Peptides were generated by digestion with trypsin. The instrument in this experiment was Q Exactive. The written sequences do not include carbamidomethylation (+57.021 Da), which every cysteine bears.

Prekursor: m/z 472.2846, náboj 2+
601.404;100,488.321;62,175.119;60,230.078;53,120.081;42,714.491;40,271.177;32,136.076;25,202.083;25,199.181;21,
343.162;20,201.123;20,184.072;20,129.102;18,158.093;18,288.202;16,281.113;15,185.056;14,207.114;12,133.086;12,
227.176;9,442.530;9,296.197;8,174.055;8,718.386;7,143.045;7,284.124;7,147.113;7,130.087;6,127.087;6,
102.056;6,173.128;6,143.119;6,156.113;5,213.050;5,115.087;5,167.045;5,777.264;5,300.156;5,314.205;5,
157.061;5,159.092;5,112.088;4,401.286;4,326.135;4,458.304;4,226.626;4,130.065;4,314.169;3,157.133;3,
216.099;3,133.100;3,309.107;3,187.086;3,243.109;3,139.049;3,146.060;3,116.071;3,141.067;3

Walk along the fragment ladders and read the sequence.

The neutral mass of the precursor (m/z 472.2846, 2+) is 942.555 Da.

From a start of water plus a proton (19.018), the y ions read from the C-terminal end:
y1 175.119: +156.101 = R
y2 288.202: +113.083 = L/I
y3 401.286: +113.084 = L/I
y4 488.321: +87.035 = S
y5 601.404: +113.083 = L/I
Subtract the last y ion from the whole peptide (MH+): 342.16 = a gap (residues unknown)

Reading, N- to C-terminus: [342.16 Da]LSLLR (unresolved stretches are given as masses). L = Leu or Ile.

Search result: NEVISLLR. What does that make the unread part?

342.16: NEV, 342.154 by calculation
Total: 942.550 Da calculated, 942.555 Da from the precursor.

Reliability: 98%
Fragment ions: y1 175.119; y2 288.202; y3 401.286; y4 488.321; y5 601.404; b3 343.162; y1-NH3 158.093; y2-NH3 271.177; b3-NH3 326.135; a2 216.099; ISL-H2O internal 296.197; ISL internal 314.205; imm. E 102.056; imm. R-NH3 112.088